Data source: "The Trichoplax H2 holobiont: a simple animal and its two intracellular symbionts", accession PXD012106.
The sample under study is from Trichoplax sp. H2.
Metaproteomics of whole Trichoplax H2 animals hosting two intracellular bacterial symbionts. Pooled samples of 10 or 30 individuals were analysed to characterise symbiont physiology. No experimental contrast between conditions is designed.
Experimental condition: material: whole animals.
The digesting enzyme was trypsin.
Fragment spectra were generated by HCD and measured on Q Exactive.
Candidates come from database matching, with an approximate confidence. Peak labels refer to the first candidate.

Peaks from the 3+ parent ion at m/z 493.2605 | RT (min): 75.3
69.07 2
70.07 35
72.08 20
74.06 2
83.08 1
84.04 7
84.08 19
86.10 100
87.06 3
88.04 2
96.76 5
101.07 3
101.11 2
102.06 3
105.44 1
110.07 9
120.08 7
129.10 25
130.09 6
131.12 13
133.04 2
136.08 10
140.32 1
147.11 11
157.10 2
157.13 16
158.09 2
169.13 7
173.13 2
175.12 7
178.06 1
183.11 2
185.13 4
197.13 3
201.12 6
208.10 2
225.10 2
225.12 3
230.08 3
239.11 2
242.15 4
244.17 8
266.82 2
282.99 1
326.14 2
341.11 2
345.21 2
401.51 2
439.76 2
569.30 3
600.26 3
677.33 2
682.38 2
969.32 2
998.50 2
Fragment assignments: 70.07 is imm(P); 72.08 is imm(V); 74.06 is y1²⁺; 84.04 is imm(E-H2O); 84.08 is imm(K-NH3); 86.10 is imm(L/I); 87.06 is imm(N); 88.04 is imm(D); 101.07 is imm(Q); 101.11 is imm(K); 102.06 is imm(E); 110.07 is imm(H); 129.10 is y1-H2O; 130.09 is y1-NH3; 147.11 is y1; 169.13 is int. PV-CO; 173.13 is int. IS-CO; 183.11 is int. IS-H2O; 197.13 is int. PV; 201.12 is int. IS; 225.10 is int. SH; 225.12 is b2-NH3; 230.08 is int. DN; 239.11 is int. HT; 242.15 is b2; 244.17 is y2; 326.14 is int. SHT; 345.21 is y3; 439.76 is y8²⁺; 569.30 is y5; 600.26 is b5; 682.38 is y6
Likeliest peptide: LQDNEPVISHTPK
Assignment confidence: 0.99
Modified residues: none
Elemental formula: C64H104N18O22
Calculated mass: 1476.7573 Da
Cleavages seen: 7 of 12
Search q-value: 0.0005
Precursor neutral mass: 1476.760 Da